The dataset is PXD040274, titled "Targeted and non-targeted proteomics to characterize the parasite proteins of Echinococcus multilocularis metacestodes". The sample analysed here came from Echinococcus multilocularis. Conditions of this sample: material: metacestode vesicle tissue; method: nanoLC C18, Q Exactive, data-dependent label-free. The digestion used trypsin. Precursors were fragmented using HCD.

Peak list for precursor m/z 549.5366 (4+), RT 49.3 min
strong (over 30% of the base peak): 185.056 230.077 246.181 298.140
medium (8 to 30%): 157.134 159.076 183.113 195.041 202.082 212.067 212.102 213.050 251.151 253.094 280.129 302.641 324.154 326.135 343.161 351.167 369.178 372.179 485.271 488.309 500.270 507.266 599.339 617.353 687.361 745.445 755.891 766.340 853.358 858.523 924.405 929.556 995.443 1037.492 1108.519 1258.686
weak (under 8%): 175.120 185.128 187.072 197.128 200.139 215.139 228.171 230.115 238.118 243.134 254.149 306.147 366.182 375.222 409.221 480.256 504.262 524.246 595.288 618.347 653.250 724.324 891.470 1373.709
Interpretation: DNLASALHDAEEALKELEVK
P(correct): 0.99
Precursor error: +2.5 ppm | Backbone bonds with an ion: 13 of 19 | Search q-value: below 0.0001 | Source protein: Paramyosin (EmuJ_000763300, A0A068YCY6) | Residues: 450-469 | Species: Echinococcus multilocularis | Stretches of unproven order: D1-N2, S5-L7, A10-E12, V19-K20
Peak assignments:
mz,ion
157.134,internal LA-CO
159.076,internal AS
185.128,internal LA
187.072,internal DA
202.082,a2
212.067,b2-H2O
212.102,internal ASA-H2O
213.050,b2-NH3
215.139,internal EL-CO
228.171,y2-H2O
230.077,b2
230.115,internal ASA
243.134,internal EL
246.181,y2
251.151,internal LH
253.094,internal HD
326.135,b3-NH3
343.161,b3
372.179,internal ELE
375.222,y3
409.221,internal SALH
488.309,y4
500.270,internal KELE
504.262,y13^3
599.339,y5-H2O
617.353,y5
687.361,y12^2
745.445,y6
755.891,y13^2
858.523,y7
891.470,y16^2
929.556,y8
1258.686,y11
1373.709,y12